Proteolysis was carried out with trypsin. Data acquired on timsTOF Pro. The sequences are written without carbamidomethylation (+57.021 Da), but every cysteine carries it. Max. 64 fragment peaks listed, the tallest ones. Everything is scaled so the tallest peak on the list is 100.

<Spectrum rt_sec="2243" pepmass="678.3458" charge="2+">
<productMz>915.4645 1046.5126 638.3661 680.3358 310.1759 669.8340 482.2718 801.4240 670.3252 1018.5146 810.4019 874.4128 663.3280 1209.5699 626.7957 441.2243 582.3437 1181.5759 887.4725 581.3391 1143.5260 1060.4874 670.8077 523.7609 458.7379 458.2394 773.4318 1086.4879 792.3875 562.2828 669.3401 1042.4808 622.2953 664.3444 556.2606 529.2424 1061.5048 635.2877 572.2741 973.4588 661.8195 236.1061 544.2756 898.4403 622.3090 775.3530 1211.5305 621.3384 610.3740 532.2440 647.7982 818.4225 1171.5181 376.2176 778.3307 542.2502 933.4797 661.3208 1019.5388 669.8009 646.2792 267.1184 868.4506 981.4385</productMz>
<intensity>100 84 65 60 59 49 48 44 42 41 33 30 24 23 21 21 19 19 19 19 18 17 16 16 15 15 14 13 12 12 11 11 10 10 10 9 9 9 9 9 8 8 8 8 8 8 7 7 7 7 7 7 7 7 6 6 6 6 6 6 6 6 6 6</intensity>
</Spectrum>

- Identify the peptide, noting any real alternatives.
  * RIPDVGYNMYK: 99%

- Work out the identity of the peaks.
  b8 at 915.4645; b9 at 1046.5126; b6 at 638.3661; y2 at 310.1759; prec-NH3++ at 669.8340; b4 at 482.2718; b7 at 801.4240; a9 at 1018.5146; y7 at 874.4128; b10 at 1209.5699; y3 at 441.2243; y10-H2O at 1181.5759; a8 at 887.4725; b5 at 581.3391; b9++ at 523.7609; b8++ 13C at 458.7379; b8++ at 458.2394; a7 at 773.4318; y9 at 1086.4879; prec-H2O++ at 669.3401; b8-NH3 at 898.4403; y6 at 775.3530; b6-NH3 at 621.3384; internal PDVGY at 532.2440; internal PDVGYN at 646.2792

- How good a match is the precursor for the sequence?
  Calc. m/z 678.3425, error +4.9 ppm.